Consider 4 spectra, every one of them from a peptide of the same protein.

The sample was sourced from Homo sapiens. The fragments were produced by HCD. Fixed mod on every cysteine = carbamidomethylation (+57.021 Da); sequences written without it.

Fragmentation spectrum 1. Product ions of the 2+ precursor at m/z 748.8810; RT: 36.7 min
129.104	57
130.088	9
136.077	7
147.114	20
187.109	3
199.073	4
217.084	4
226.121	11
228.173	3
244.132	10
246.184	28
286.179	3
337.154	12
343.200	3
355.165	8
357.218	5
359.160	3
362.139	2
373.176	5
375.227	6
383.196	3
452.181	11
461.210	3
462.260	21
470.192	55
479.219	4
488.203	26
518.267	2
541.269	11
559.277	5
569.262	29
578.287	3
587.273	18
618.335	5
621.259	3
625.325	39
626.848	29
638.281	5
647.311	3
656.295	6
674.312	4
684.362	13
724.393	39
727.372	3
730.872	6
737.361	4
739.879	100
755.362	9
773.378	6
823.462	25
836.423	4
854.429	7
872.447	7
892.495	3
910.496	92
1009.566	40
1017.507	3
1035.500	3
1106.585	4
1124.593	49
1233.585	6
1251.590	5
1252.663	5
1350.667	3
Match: EDKDVSVVYSEVK
P(correct): 0.99
Other candidates: -
Assigned peaks:
m/z 739.879: parent-H2O 2+
m/z 910.496: y8
m/z 129.104: y1-H2O
m/z 470.192: b4-H2O
m/z 1124.593: y10
m/z 1009.566: y9
m/z 724.393: y6
m/z 625.325: y5
m/z 569.262: b5-H2O
m/z 626.848: y11 2+
m/z 246.184: y2
m/z 488.203: b4
m/z 823.462: y7
m/z 462.260: y4
m/z 147.114: y1
m/z 587.273: b5
m/z 684.362: y12 2+
m/z 244.132: internal DK
m/z 755.362: b7-H2O
m/z 130.088: y1-NH3
m/z 355.165: b3-H2O
m/z 854.429: b8-H2O
m/z 136.077: immonium Y
m/z 872.447: b8
m/z 773.378: b7
m/z 656.295: b6-H2O
m/z 375.227: y3
m/z 1233.585: b11-H2O
m/z 559.277: a5
m/z 618.335: y11-NH3 2+
m/z 1251.590: b11
m/z 373.176: b3
m/z 357.218: y3-H2O
m/z 217.084: a2
m/z 674.312: b6
m/z 479.219: internal VYSE
m/z 1106.585: y10-H2O
m/z 343.200: internal KDV
m/z 359.160: internal DKD
m/z 1350.667: b12
m/z 286.179: internal VSV
m/z 228.173: y2-H2O
m/z 1017.507: b9-H2O
m/z 187.109: internal VS
m/z 1035.500: b9

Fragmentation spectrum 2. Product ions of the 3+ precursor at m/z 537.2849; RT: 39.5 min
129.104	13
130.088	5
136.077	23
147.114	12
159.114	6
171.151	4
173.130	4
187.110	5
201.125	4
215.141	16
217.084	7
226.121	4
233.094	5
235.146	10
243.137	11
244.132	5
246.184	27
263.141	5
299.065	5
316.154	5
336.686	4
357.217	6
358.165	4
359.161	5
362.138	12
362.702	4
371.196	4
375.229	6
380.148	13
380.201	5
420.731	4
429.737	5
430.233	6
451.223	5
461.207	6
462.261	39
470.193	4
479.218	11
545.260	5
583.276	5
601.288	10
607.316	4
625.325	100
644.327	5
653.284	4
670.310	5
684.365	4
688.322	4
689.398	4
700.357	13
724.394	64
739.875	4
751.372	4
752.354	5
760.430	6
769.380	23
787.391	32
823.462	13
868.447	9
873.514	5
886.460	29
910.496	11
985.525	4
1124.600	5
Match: LEDKDVSVVYSEVK
P(correct): 0.99
Other candidates: -
Assigned peaks:
m/z 625.325: y5
m/z 724.394: y6
m/z 462.261: y4
m/z 787.391: b7
m/z 886.460: b8
m/z 246.184: y2
m/z 136.077: immonium Y
m/z 769.380: b7-H2O
m/z 215.141: a2
m/z 700.357: b6
m/z 129.104: y1-H2O
m/z 823.462: y7
m/z 380.148: internal YSE
m/z 362.138: internal YSE-H2O
m/z 147.114: y1
m/z 910.496: y8
m/z 479.218: internal VYSE
m/z 243.137: b2
m/z 235.146: internal VY-CO
m/z 601.288: b5
m/z 868.447: b8-H2O
m/z 217.084: internal SE
m/z 357.217: y3-H2O
m/z 430.233: internal KDVS
m/z 159.114: internal VS-CO
m/z 375.229: y3
m/z 316.154: internal SEV
m/z 130.088: y1-NH3
m/z 359.161: internal DKD
m/z 263.141: internal VY
m/z 244.132: internal DK
m/z 583.276: b5-H2O
m/z 187.110: internal VS
m/z 1124.600: y10
m/z 739.875: y13-H2O 2+
m/z 607.316: y5-H2O
m/z 362.702: y6 2+
m/z 985.525: b9
m/z 684.365: y12 2+
m/z 358.165: b3

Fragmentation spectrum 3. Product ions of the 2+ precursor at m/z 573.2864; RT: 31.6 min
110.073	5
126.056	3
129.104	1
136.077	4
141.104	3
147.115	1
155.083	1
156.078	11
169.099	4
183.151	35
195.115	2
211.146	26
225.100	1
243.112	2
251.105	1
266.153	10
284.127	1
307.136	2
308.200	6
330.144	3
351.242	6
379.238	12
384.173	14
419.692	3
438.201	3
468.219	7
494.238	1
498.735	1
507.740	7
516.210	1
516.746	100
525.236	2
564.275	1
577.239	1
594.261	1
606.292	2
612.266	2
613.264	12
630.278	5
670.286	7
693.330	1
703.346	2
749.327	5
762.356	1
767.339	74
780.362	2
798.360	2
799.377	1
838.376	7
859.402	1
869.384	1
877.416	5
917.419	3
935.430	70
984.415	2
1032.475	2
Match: LPPAPGPGESSH
P(correct): 0.99
Other candidates: -
Assigned peaks:
m/z 516.746: y11 2+
m/z 767.339: y8
m/z 935.430: y10
m/z 183.151: a2
m/z 211.146: b2
m/z 384.173: y8 2+
m/z 379.238: b4
m/z 613.264: y6
m/z 156.078: y1
m/z 266.153: internal PPA
m/z 468.219: y10 2+
m/z 838.376: y9
m/z 670.286: y7
m/z 507.740: y11-H2O 2+
m/z 351.242: a4
m/z 308.200: b3
m/z 749.327: y8-H2O
m/z 110.073: immonium H
m/z 169.099: internal PA
m/z 438.201: internal PGPGE
m/z 330.144: y3
m/z 917.419: y10-H2O
m/z 141.104: internal PA-CO
m/z 419.692: y9 2+
m/z 243.112: y2
m/z 1032.475: y11
m/z 195.115: internal PP
m/z 525.236: internal PGPGES
m/z 307.136: y6 2+
m/z 155.083: internal PG
m/z 284.127: internal PGE
m/z 225.100: y2-H2O
m/z 516.210: y5

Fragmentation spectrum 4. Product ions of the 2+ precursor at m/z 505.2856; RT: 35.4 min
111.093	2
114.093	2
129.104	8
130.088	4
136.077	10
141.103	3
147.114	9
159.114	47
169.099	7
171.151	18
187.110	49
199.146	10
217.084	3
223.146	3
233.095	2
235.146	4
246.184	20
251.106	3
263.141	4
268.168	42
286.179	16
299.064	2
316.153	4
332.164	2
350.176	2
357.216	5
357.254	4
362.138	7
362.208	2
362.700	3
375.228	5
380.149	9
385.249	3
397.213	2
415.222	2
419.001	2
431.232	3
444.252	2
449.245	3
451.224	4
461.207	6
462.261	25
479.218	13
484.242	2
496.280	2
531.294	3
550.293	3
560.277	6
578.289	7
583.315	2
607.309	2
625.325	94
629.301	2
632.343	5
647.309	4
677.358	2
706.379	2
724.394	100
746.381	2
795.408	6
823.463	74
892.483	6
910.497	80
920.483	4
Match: VSVVYSEVK
P(correct): 0.99
Other candidates: -
Assigned peaks:
m/z 724.394: y6
m/z 625.325: y5
m/z 910.497: y8
m/z 823.463: y7
m/z 187.110: b2
m/z 159.114: a2
m/z 268.168: b3-H2O
m/z 462.261: y4
m/z 246.184: y2
m/z 171.151: internal VV-CO
m/z 286.179: b3
m/z 479.218: internal VYSE
m/z 136.077: immonium Y
m/z 199.146: internal VV
m/z 147.114: y1
m/z 380.149: internal YSE
m/z 129.104: y1-H2O
m/z 362.138: internal YSE-H2O
m/z 169.099: b2-H2O
m/z 892.483: y8-H2O
m/z 375.228: y3
m/z 357.216: y3-H2O
m/z 130.088: y1-NH3
m/z 263.141: internal VY
m/z 357.254: a4
m/z 316.153: internal SEV
m/z 235.146: internal VY-CO
m/z 449.245: internal SVVY
m/z 217.084: internal SE
m/z 251.106: internal YS
m/z 385.249: b4
m/z 362.700: y6 2+
m/z 607.309: y5-H2O
m/z 362.208: internal VVY
m/z 350.176: internal VYS
m/z 746.381: b7-H2O
m/z 233.095: internal YS-H2O
m/z 444.252: y4-H2O
m/z 496.280: parent-H2O 2+
m/z 332.164: internal VYS-H2O
m/z 706.379: y6-H2O

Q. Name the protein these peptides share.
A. Fc receptor-like protein 4 (FCRL4, Q96PJ5).

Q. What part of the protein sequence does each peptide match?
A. LPPAPGPGESSH (427-438), LEDKDVSVVYSEVK (484-497), EDKDVSVVYSEVK (485-497), VSVVYSEVK (489-497).

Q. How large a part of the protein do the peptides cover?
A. Out of 515 residues, 26; that is 5%.